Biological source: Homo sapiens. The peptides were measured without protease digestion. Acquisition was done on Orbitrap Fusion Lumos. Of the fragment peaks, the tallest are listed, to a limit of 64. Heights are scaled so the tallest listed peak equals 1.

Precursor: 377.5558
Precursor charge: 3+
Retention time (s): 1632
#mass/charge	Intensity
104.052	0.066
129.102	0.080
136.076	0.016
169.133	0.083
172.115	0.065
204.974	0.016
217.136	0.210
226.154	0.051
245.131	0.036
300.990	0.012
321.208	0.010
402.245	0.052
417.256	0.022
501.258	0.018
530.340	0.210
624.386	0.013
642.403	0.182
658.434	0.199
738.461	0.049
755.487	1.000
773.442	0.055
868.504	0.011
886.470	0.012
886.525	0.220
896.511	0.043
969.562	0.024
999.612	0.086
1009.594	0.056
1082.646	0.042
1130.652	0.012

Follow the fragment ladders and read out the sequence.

With a charge of 3+, the precursor at m/z 377.5558 amounts to 1129.646 Da as a neutral molecule.

The y series is read from the C-terminus and starts from water plus a proton (19.018):
y? 402.245: +383.227 = unidentified residues
y? 530.340: +128.095 = K
y? 658.434: +128.094 = K
y? 755.487: +97.053 = P
y? 886.525: +131.038 = M
y? 999.612: +113.087 = L/I
From the end of the y ladder to the whole peptide (MH+): 131.04 = M

From these steps alone: MLMPKK<gap 383.227>. Mass does not tell L from I, so L stands for either.

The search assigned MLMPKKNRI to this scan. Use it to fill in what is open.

383.227: NRI, 383.228 by calculation
The peptide's calculated mass is 1129.646 Da.

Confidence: 0.99
Interpreted peaks:
  402.25 y3
  530.34 y4
  658.43 y5
  755.49 y6
  886.53 y7
  999.61 y8
  245.13 b2
  321.21 y5-NH3++
  738.46 y6-NH3
  217.14 a2
  1130.65 p
  226.15 internal PK
  104.05 Imm-M